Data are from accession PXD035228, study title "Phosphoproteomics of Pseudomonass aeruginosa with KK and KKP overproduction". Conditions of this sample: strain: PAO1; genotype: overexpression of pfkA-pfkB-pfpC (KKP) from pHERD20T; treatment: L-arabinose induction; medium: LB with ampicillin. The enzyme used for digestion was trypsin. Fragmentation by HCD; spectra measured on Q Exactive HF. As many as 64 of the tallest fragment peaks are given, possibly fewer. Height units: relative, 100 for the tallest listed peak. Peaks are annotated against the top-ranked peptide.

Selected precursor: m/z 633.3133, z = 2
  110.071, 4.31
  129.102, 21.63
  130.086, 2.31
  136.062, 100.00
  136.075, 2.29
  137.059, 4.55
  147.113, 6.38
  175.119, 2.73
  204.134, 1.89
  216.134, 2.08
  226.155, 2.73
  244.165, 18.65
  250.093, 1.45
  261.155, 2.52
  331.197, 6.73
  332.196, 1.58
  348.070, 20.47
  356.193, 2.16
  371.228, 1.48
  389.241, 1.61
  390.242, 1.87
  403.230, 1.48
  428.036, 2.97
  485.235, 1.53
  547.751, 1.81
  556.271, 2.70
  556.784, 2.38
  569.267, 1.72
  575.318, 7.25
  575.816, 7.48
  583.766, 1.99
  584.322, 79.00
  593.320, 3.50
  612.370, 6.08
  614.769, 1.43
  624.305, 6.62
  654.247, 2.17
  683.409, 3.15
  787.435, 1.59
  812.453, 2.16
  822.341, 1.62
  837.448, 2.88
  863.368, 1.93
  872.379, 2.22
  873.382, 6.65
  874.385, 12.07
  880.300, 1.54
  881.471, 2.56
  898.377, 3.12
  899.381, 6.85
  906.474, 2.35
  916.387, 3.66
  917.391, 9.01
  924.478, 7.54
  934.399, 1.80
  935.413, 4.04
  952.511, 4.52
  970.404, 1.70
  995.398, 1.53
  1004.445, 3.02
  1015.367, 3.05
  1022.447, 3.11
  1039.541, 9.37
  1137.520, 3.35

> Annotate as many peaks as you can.
y1 +K at 147.113 | y2 +P at 244.165 | y3 +S at 331.197 | y6 +PAL at 612.370 | y7 +A at 683.409 | y8 +E at 812.453 | y11 +SAS(ph) at 1137.520 | y11^2 at 569.267 | b2 +KS at 216.134 | b6 at 654.247 | b8 +PA at 822.341 | b9 +L at 935.413 | b10 +S at 1022.447 | y1-H2O at 129.102 | y1-NH3 at 130.086 | y2-H2O at 226.155 | y9-H3PO4 at 881.471 | y10-H3PO4 at 952.511 | y11-H3PO4 at 1039.541 | b4-H3PO4 at 356.193 | b5-H3PO4 at 485.235 | b6-H3PO4 at 556.271 | b9-H3PO4 at 837.448 | b10-H3PO4 at 924.478 | b10-H2O at 1004.445 | parent-H3PO4^2 at 584.322 | parent-H2O^2 at 624.305

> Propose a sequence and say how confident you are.
KSAS(ph)EAPALSPK (very strong)

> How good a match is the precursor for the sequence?
The expected m/z is 633.3105, making the error +4.4 ppm.